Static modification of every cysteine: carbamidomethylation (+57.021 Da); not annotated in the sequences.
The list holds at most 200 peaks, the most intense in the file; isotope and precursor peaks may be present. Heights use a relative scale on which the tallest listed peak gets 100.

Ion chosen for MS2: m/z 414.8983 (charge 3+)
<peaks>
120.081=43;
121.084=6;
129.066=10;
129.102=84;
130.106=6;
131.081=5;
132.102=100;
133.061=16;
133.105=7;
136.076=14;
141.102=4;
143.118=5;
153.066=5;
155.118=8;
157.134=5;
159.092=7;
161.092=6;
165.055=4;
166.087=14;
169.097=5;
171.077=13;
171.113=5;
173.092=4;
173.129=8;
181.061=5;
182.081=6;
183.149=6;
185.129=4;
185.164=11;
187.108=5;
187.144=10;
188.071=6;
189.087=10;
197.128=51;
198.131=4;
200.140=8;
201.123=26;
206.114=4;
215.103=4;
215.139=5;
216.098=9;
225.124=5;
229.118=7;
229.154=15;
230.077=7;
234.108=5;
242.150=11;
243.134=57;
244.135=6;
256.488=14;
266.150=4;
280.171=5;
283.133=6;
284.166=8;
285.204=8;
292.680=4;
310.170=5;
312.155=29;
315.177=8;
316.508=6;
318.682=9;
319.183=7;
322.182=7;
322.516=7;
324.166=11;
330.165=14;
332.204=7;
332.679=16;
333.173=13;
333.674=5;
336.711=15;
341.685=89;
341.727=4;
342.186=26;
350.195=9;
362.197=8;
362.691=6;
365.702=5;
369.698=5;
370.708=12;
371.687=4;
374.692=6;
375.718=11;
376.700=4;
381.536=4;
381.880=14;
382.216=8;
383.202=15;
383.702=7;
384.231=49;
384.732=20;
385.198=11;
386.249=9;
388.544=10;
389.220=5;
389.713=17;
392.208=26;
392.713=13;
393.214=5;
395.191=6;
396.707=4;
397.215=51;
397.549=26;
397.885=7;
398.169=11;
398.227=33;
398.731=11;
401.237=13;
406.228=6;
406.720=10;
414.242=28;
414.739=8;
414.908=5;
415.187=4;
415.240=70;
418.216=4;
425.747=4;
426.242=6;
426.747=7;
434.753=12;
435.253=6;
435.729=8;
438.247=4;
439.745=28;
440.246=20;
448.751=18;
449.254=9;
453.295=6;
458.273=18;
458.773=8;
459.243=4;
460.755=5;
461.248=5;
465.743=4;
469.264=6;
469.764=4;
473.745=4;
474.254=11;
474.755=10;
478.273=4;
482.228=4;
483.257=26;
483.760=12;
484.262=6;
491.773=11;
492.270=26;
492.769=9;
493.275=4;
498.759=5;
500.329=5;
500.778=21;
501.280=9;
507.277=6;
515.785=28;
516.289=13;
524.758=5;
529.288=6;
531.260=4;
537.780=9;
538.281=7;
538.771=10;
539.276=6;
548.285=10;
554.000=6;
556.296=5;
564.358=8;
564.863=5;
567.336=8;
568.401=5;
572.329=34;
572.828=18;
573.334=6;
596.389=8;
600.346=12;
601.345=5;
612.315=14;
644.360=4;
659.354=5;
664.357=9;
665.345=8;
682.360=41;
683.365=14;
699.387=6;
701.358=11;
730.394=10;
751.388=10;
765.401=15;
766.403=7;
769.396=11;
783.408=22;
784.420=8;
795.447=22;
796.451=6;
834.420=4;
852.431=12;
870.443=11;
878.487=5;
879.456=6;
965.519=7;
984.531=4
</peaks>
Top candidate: RKPANDITSQL (very strong, 99%)
Elemental formula: C52H91N17O18
Theoretical neutral mass: 1241.6728 Da
Intensity explained: 29%
Cleavages seen: 8 of 10
Neutral mass: 1241.673 Da
Peak labels: 132.10: y1, 341.69: b6++, 243.13: y2-NH3, 682.36: b6, 398.23: b7++, 439.75: b8-H2O++, 483.26: b9-H2O++, 492.27: b9++, 342.19: b6++ isotope, 795.45: b7, 440.25: b8-H2O++ isotope, 448.75: b8++, 389.71: b7-NH3++, 332.68: b6-H2O++, 330.17: y3-NH3, 683.37: b6 isotope, 333.17: b6-NH3++, 483.76: b9-H2O++ isotope, 398.17: internal-PAND, 242.15: y2-H2O, 398.73: b7++ isotope, 449.25: b8++ isotope, 492.77: b9++ isotope, 664.36: b6-H2O, 285.20: b2, 567.34: b5, 133.11: y1 isotope, 965.52: b9-H2O, 484.26: b9-H2O++ 2nd isotope, 244.14: y2-NH3 isotope, 796.45: b7 isotope, 453.30: b4, 389.22: b7-H2O++, 878.49: b8-H2O, 333.67: b6-NH3++ isotope, 556.30: b10++, 493.28: b9++ 2nd isotope

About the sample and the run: The biological material was derived from Homo sapiens. The sample: strain: HEK 293T; extract: chymotrypsin digest. Enzyme used for proteolysis: chymotrypsin. The peptide ions were fragmented by HCD; the mass spectrometer was Q Exactive.